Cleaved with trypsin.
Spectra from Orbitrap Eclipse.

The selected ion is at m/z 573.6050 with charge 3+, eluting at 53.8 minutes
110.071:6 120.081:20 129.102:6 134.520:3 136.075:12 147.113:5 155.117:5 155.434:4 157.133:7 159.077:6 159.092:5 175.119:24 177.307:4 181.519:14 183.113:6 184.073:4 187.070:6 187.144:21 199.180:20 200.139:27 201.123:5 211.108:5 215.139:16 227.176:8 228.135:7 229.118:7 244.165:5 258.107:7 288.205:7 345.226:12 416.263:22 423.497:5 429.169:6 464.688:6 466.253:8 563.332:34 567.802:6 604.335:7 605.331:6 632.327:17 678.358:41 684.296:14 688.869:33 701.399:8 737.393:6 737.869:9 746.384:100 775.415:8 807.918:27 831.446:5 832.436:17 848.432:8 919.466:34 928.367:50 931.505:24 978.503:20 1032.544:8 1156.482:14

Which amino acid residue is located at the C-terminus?
Arginine, written R.

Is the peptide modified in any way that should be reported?
Negative.

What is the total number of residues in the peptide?
Residues: 15.

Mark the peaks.
y1 +R at 175.119; y3 +AV at 345.226; y4 +A at 416.263; y5 +F at 563.332; y6 +D at 678.358; b6 at 684.296; b8 +ED at 928.367; b8++ at 464.688; b10 +LD at 1156.482; immonium F at 120.081

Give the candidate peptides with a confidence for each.
APREDDEDLDFAAVR
Probability: 99%

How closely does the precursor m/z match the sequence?
Taking 573.6042 as the calculated m/z, the error equals +1.4 ppm.

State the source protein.
Uncharacterized protein (TGME49_315270, A0A125YNA3), residues 198 to 212.